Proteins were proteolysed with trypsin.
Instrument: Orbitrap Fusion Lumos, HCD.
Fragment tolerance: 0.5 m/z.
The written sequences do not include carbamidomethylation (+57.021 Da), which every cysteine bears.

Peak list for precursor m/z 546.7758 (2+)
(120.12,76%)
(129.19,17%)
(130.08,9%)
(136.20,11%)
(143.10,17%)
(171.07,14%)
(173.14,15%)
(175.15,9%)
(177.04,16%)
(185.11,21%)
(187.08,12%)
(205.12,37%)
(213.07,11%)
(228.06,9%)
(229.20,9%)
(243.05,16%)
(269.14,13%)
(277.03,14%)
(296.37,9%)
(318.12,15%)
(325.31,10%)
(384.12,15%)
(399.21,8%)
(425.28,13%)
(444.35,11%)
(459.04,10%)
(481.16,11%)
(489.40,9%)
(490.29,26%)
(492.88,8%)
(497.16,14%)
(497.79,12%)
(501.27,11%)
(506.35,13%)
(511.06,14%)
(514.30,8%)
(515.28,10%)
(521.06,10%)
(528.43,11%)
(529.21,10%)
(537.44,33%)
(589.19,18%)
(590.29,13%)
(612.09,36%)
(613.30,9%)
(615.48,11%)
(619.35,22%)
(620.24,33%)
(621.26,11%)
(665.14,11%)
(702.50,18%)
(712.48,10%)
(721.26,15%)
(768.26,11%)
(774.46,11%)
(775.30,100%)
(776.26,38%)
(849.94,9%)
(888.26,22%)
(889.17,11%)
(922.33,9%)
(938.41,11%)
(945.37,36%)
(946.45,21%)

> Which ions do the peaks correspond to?
y6 = 775.30, y6 13C = 776.26, b2 = 205.12, y5 = 612.09, y8 = 945.37, precursor-H2O++ = 537.44, y7 = 888.26, y8 13C = 946.45, a2 = 177.04, b3 = 318.12, y3 = 384.12, y4 = 497.16, y2 = 269.14, b2-H2O = 187.08, y7 13C = 889.17, b4 = 481.16, b8 = 938.41

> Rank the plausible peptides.
FGIYDIDNK(+8.01) - confident

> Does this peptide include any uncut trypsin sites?
Missed sites: 0.

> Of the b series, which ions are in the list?
b2, b3, b4 and b8.